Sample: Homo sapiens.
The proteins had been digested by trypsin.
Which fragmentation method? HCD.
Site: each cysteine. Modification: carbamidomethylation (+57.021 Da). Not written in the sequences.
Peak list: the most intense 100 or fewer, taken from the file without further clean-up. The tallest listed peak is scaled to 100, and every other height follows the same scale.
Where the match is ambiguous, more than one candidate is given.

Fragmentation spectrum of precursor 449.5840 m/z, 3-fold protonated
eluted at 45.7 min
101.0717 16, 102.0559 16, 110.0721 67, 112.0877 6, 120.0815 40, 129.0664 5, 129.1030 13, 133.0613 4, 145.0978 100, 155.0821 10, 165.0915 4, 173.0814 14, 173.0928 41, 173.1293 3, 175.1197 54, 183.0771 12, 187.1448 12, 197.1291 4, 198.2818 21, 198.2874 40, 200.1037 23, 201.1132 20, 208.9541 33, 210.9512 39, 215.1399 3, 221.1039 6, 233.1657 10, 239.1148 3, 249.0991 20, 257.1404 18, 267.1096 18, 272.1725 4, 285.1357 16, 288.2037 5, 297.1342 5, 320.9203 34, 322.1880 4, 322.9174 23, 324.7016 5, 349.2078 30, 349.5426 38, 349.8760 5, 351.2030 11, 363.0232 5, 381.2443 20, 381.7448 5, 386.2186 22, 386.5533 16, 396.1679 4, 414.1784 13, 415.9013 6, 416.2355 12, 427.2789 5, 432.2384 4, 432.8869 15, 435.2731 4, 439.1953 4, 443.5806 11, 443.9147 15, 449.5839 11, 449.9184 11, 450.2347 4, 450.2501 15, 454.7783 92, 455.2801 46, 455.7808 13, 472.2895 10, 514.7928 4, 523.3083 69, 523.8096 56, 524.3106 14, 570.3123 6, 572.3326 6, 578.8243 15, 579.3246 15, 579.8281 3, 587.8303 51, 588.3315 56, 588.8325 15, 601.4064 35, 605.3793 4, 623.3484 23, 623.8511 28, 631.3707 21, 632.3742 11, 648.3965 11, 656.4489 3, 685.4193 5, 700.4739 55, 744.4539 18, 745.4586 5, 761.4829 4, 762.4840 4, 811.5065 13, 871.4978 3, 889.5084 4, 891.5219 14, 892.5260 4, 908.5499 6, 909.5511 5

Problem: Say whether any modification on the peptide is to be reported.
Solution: Negative.

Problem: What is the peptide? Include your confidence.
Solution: TAEHFLGFLRR (very high)

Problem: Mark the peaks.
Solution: a2 = 145.10 | y7++ = 454.78 | y8++ = 523.31 | immonium H = 110.07 | y9++ iso1 = 588.33 | y8++ iso1 = 523.81 | y1 = 175.12 | y9++ = 587.83 | y7++ iso1 = 455.28 | b2 = 173.09 | immonium F = 120.08 | y8+++ iso1 = 349.54 | y8+++ = 349.21 | y10++ iso1 = 623.85 | y10++ = 623.35 | y5-NH3 = 631.37 | y6++ = 381.24 | internal EH-H2O = 249.10 | internal HF-CO = 257.14 | y6-NH3 = 744.45 | internal EH = 267.11 | immonium E = 102.06 | internal HF = 285.14 | y9-H2O++ = 578.82 | precursor+++ iso2 = 450.25 | y9-H2O++ iso1 = 579.32 | precursor-H2O+++ iso1 = 443.91 | y9++ iso2 = 588.83 | y8++ iso2 = 524.31 | y7-NH3 = 891.52 | internal EHF = 414.18 | y7++ iso2 = 455.78 | precursor+++ = 449.58 | precursor-H2O+++ = 443.58 | precursor+++ iso1 = 449.92 | y5-NH3 iso1 = 632.37 | y5 = 648.40 | b2-H2O = 155.08 | immonium R-NH3 = 112.09 | y7 = 908.55 | y10+++ = 415.90 | y6-NH3 iso1 = 745.46 | y8+++ iso2 = 349.88 | y5++ = 324.70 | y7 iso1 = 909.55 | y6++ iso1 = 381.74 | y3-NH3 = 427.28 | y6 = 761.48 | y7-NH3 iso1 = 892.53 | internal EHF-H2O = 396.17 | y8-NH3++ = 514.79 | b4 = 439.20 | internal EH-CO = 239.11 | y9-H2O++ iso2 = 579.83